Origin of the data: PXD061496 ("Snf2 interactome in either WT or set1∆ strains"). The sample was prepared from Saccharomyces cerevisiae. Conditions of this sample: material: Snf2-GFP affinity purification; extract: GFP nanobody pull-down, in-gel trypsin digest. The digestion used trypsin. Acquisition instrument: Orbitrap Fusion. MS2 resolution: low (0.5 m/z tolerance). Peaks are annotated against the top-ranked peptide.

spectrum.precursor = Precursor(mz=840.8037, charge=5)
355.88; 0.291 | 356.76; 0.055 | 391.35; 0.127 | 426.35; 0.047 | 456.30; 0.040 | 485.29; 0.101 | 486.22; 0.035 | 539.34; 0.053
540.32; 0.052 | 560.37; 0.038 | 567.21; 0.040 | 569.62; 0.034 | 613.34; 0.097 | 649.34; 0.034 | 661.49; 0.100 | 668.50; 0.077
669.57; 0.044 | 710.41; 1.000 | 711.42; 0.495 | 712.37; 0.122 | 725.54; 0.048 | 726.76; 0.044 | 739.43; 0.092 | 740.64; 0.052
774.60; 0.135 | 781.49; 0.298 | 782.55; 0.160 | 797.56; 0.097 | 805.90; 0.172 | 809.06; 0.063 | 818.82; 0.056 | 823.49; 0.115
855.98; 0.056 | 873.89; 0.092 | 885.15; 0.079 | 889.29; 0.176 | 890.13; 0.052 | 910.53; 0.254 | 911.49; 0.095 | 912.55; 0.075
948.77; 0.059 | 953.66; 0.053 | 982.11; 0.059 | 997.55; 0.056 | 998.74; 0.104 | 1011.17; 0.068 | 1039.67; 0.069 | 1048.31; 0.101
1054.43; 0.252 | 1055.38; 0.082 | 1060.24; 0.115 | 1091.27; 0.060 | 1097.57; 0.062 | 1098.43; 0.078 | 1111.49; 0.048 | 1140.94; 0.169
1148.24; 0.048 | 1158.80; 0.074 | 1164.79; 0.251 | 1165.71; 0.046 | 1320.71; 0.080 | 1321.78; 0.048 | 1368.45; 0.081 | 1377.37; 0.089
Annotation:
y5^2+ 355.88
y6^2+ 391.35
y3 485.29
y3 13C 486.22
y4 613.34
y5 710.41
y5 13C 711.42
y13^2+ 774.60
y6 781.49
y6 13C 782.55
b14^2+ 797.56
y15^2+ 889.29
y7 910.53
y7 13C 911.49
y17^2+ 1011.17
b29^3+ 1060.24
b31^3+ 1140.94
b21^2+ 1148.24
y11 1320.71
y11 13C 1321.78
Candidate sequences:
* N(deam)PFNKPNIETGENHNGQSISN(deam)ENDVKPISIEAPQFYR (10%)
* NPFNKPN(deam)IETGENHNGQSISN(deam)ENDVKPISIEAPQFYR (5%)
* N(deam)PFNKPNIETGENHN(deam)GQSISNENDVKPISIEAPQFYR (5%)
* N(deam)PFNKPNIETGENHNGQSISNEN(deam)DVKPISIEAPQFYR (5%)
Neutral mass: 4198.982 Da